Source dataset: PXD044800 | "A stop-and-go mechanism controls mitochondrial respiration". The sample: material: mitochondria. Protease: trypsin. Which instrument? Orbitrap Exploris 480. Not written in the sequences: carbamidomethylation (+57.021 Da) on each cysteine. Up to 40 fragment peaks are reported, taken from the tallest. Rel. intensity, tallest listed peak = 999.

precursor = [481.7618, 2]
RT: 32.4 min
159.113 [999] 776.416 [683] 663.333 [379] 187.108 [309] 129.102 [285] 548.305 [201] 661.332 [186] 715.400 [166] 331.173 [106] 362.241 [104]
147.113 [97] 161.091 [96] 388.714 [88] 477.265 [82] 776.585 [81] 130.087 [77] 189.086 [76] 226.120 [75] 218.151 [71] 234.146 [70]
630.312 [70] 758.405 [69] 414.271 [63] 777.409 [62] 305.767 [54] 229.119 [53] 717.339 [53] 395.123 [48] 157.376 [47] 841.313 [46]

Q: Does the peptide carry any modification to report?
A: No, none to report.

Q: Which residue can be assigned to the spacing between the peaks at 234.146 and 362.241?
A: Gap: 128.095 | Match: lysine (K) | Residue mass: 128.095

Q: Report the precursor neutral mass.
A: From (m/z − 1.00728) × 2 we get 961.509 Da.

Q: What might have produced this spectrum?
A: SVLDADKSK - 99%

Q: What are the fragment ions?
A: y1 +K (147.11), y2 +S (234.15), y3 +K (362.24), y4 +D (477.27), y5 +A (548.31), y6 +D (663.33), y7 +L (776.42), y7++ (388.71), b2 +SV (187.11), y1-H2O (129.10), y1-NH3 (130.09), y7-H2O (758.41), a2 (159.11), int(LD) (229.12)

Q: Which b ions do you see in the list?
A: b2.

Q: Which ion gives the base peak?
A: m/z 159.113 = a2; the first 2 residues (SV), charge 1+, minus CO.